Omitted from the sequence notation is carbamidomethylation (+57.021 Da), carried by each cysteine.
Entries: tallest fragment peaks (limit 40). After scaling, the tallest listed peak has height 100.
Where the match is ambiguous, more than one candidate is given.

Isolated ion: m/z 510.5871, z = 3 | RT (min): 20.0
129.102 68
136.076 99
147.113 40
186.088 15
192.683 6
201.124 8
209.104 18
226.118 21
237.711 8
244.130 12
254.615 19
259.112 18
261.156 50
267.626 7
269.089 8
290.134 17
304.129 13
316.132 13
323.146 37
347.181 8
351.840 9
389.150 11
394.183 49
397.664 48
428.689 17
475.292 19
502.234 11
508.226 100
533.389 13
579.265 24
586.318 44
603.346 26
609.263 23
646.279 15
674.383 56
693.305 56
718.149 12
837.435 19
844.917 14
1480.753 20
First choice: HANANANYAQTLNK, confident, 99%
Calculated mass: 1528.7383 Da
Intensity explained: 73%
Bond coverage: 11 of 13
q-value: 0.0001
Organism: Plasmodium falciparum
Residues the ladder does not order: H1-A2, T11-L12
Identified fragments:
147.113  y1+
261.156  y2+
475.292  y4+
603.346  y5+
674.383  y6+
837.435  y7+
209.104  b2+
323.146  b3+
394.183  b4+
508.226  b5+
254.615  b5++
579.265  b6+
290.134  b6++
693.305  b7+
428.689  b8++
129.102  y1-H2O+
244.130  y2-NH3+
586.318  y5-NH3+
186.088  internal AN
136.076  imm(Y)

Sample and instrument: Sample species: Plasmodium falciparum 3D7. Conditions of this sample: strain: 3D7; material: schizont-stage parasites (saponin-lysed infected erythrocytes); treatment: vehicle (DMSO); time: 11 hours labelling, 34 to 45 hours post-invasion; medium: RPMI 1640 with Albumax II; extract: YnMyr-labelled proteins, neutravidin enriched. The proteins were cleaved with trypsin. Measured on Q Exactive.